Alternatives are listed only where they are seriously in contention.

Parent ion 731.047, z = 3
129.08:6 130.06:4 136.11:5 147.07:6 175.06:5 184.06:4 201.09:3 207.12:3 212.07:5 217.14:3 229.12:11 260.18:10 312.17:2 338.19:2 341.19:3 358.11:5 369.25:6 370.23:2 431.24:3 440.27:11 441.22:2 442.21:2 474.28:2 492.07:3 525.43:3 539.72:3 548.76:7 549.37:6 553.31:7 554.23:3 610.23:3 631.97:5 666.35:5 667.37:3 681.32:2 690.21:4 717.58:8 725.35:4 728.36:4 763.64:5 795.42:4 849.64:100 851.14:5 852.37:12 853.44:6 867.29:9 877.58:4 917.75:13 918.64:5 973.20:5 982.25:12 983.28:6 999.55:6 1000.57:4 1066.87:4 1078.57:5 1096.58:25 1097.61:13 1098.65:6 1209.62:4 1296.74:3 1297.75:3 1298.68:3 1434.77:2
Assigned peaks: 175.06 (y1+), 201.09 (a2+), 212.07 (b2-NH3+), 229.12 (b2+), 312.17 (y2+), 341.19 (b3-NH3+), 358.11 (b3+), 369.25 (y3+), 370.23 (y3+ M+1), 440.27 (y4+), 553.31 (y5+), 554.23 (y5+ M+1), 666.35 (y6+), 717.58 (y13++), 795.42 (y7+), 852.37 (y8+), 853.44 (y8+ M+1), 867.29 (y16++ or b16-H2O++), 917.75 (y17++), 982.25 (y18++), 999.55 (y9+), 1000.57 (y9+ M+1), 1096.58 (y10+), 1097.61 (y10+ M+1), 1209.62 (y11+), 1296.74 (y12+), 1297.75 (y12+ M+1)
Candidate sequences:
1. NNETSVIHSLPFGELLAGHR - 0.99
Molecular formula: C96H151N29O30 | Calculated mass: 2190.1182 Da | Intensity explained: 44% | Cleavages seen: 15 of 19 | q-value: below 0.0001 | Taxon: Mus musculus | Measured neutral mass: 2190.119 Da

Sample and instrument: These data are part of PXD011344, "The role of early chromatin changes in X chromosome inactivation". Sample species: Mus musculus. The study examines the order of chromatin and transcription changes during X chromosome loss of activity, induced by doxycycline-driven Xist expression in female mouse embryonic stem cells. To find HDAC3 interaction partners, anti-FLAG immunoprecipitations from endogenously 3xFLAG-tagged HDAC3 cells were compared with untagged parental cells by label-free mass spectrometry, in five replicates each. The sample: strain: TX1072 female embryonic stem cell line or derived clone; material: embryonic stem cell nuclear extract; extract: anti-FLAG immunoprecipitation, on-bead digest. The proteins were cleaved with trypsin. For these measurements the instrument was Orbitrap Fusion and fragmentation was done by HCD. Low-resolution MS/MS; allow 0.5 m/z on fragment masses.